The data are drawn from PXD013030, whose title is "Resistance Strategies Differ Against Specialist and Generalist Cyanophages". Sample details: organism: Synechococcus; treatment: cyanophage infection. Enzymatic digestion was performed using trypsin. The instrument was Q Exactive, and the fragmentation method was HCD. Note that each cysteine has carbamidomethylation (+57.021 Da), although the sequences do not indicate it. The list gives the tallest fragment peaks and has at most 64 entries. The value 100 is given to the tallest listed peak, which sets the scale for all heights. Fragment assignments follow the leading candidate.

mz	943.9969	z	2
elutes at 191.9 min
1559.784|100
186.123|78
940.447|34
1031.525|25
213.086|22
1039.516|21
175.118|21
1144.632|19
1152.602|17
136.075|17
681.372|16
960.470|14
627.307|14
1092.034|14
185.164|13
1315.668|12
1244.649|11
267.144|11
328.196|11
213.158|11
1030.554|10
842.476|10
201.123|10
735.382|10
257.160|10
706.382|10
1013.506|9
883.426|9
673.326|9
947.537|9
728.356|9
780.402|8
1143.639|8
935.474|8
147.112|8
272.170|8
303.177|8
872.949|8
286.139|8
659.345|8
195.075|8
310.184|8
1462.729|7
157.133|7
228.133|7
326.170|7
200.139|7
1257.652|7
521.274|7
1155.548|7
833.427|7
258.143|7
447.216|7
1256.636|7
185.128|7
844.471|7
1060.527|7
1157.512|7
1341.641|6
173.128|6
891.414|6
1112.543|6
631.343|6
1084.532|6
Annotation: 175.118: y(1) +R | 272.170: y(2) +P | 681.372: y(5) +YVF | 883.426: y(7) +SD | 940.447: y(8) +G | 1039.516: y(9) +V | 1152.602: y(10) +L | 1315.668: y(11) +Y | 1462.729: y(12) +F | 1559.784: y(13) +P | 780.402: y(13)(2+) | 872.949: y(15)(2+) +GK | 328.196: b(4) | 735.382: b(7) +PFY | 947.537: b(9) +LV | 310.184: b(4)-H2O | 935.474: prec-NH3(2+) | 257.160: internal AGK | 521.274: internal PFYL | 136.075: imm Y
Top candidate: AAGKPFYLVGSDYVFPR (almost certain, 99%)
Chemical formula: C91H131N21O23
Calculated monoisotopic mass: 1885.9727 Da
Precursor error: +3.5 ppm
Observed mass: 1885.979 Da
Specificity: one end was not made by the enzyme